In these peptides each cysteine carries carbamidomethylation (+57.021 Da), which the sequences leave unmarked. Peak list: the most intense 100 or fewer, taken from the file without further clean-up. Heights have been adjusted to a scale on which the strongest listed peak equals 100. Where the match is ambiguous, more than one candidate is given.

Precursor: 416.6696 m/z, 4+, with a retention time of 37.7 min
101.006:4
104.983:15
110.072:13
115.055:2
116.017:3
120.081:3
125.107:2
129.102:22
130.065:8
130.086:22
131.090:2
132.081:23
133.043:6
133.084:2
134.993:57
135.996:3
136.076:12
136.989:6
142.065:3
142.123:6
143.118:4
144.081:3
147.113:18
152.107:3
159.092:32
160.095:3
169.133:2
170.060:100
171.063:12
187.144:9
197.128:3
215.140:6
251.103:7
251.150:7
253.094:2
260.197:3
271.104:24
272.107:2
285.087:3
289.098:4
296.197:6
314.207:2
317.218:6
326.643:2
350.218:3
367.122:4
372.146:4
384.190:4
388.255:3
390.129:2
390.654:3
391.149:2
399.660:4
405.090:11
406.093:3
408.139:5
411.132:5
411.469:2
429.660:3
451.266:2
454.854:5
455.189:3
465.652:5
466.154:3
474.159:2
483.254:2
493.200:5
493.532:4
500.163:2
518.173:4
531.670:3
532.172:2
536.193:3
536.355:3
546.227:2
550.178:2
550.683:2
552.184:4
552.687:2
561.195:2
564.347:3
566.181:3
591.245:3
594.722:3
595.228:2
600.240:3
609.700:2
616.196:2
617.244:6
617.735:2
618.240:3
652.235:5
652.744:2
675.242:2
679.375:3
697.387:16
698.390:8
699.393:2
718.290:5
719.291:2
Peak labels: 129.102 y1-H2O | 130.086 y1-NH3 | 131.090 y1-NH3+i | 133.043 imm. C(cam) | 136.076 imm. Y | 147.113 y1 | 159.092 imm. W | 160.095 imm. W+i | 260.197 y2 | 317.218 y3 | 388.255 y4 | 390.654 y7-H2O(2+) | 391.149 y7-NH3(2+) | 399.660 y7(2+) | 591.245 y10-H2O(2+)
Call: WDYCQIPDCAGLK with a calcium ion in place of two protons (+37.947 Da); the site is not settled
Confidence: leaning
Observed mass: 1662.649 Da

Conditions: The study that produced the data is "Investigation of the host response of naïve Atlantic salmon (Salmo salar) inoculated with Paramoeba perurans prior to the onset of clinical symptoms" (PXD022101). The sample derives from Salmo salar. Experimental condition: material: blood serum. Proteolysis: trypsin. The spectra come from Q Exactive, and fragmentation was by HCD.